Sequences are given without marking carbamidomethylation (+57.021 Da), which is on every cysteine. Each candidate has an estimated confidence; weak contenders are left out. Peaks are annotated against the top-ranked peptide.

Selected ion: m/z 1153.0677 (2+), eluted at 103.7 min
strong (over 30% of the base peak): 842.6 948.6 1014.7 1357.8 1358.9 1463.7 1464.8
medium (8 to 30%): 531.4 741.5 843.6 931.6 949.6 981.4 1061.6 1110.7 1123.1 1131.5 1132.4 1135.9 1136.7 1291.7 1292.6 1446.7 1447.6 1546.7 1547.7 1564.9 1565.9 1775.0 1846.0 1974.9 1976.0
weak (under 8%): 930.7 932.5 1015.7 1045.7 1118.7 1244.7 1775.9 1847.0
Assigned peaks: 531.4 is y5; 741.5 is y7; 842.6 is y8; 843.6 is y8 isotope; 930.7 is b8-H2O; 931.6 is b8-NH3; 932.5 is b8-NH3 isotope; 948.6 is b8; 949.6 is b8 isotope; 981.4 is y18 2+; 1014.7 is y10; 1015.7 is y10 isotope; 1045.7 is y19 2+; 1061.6 is b9; 1244.7 is y12; 1291.7 is b11; 1292.6 is b11 isotope; 1357.8 is y13; 1358.9 is y13 isotope; 1446.7 is b13-NH3; 1447.6 is b13-NH3 isotope; 1463.7 is b13; 1464.8 is b13 isotope; 1546.7 is b14-H2O; 1547.7 is b14-H2O isotope; 1564.9 is b14; 1565.9 is b14 isotope; 1775.0 is b16; 1775.9 is b16 isotope; 1846.0 is b17
First choice: NTENRAFDLTEGDTPIAEALK (prob. 99%)
Share of listed intensity explained: 85% | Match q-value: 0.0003 | Protein match: Uncharacterized sugar epimerase YhfK (yhfK, O07609) | Observed mass: 2304.121 Da

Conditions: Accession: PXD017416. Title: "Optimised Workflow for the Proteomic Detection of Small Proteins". Taxonomy: Bacillus subtilis subsp. subtilis str. 168. Cleavage enzyme: trypsin. Acquired with CID fragmentation. MS2 resolution: low (0.5 m/z tolerance).